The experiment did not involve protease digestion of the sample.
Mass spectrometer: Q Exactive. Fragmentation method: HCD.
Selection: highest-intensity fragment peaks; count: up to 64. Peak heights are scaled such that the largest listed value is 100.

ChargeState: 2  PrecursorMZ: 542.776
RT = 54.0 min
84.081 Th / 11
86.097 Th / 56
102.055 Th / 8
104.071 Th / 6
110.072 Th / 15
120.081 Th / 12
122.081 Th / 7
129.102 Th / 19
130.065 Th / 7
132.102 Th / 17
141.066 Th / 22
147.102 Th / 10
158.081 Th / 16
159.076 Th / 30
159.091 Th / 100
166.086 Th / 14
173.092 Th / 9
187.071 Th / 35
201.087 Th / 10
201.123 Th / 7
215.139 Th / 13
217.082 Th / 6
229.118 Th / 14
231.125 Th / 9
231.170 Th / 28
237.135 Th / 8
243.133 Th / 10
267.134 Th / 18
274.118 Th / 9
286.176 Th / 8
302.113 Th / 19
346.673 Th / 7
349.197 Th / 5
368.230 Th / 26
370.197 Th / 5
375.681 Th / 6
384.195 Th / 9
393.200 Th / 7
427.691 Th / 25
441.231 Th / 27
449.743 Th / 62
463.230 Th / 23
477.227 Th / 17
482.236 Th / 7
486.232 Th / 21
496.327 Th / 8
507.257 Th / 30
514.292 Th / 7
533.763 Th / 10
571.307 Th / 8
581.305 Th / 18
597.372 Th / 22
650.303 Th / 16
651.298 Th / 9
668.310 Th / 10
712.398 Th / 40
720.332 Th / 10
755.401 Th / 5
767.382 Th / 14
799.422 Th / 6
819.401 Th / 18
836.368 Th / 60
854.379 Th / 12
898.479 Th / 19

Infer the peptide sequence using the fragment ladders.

Precursor m/z = 542.776, charge = 2+, neutral mass = 1083.537 Da.

The y series goes from the C-terminus, and its starting value is water plus a proton (19.018):
y1 132.102: +113.084 = L/I
y2 231.170: +99.068 = V
y3 368.230: +137.060 = H
y4 496.327: +128.097 = K
y5 597.372: +101.045 = T
y6 712.398: +115.026 = D
y7 898.479: +186.081 = W
Step from the last y ion to MH+: 186.07 = a gap (could be W, or A + D, or E + G, in either order)

We read the b series from the N-terminus, starting from a proton (1.007):
b? 187.071: +186.064 = a gap (could be W, or A + D, or E + G, in either order)
b? 854.379: +667.308 = a gap, left open
Step from the last b ion to MH+ less water: 212.16 = a gap (could be L/I + V, in either order)

What the steps support is <186.064>WDTKHVL; they leave the rest open. L is written for L/I.

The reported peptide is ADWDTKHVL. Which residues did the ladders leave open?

- AD: calculated 186.064, observed 186.064
The peptide's calculated mass is 1083.535 Da.

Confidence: 0.99
Ion assignments:
84.081: immonium K-NH3
86.097: immonium L/I
110.072: immonium H
132.102: y1
159.076: a2
159.091: immonium W
187.071: b2
217.082: internal-DT
231.170: y2
237.135: internal-HV
274.118: internal-DW-CO
302.113: internal-DW
368.230: y3
427.691: b7(2+)
441.231: y7-NH3(2+)
449.743: y7(2+)
477.227: b8(2+)
482.236: internal-DTKH
496.327: y4
507.257: y8(2+)
597.372: y5
712.398: y6
836.368: b7-H2O
854.379: b7
898.479: y7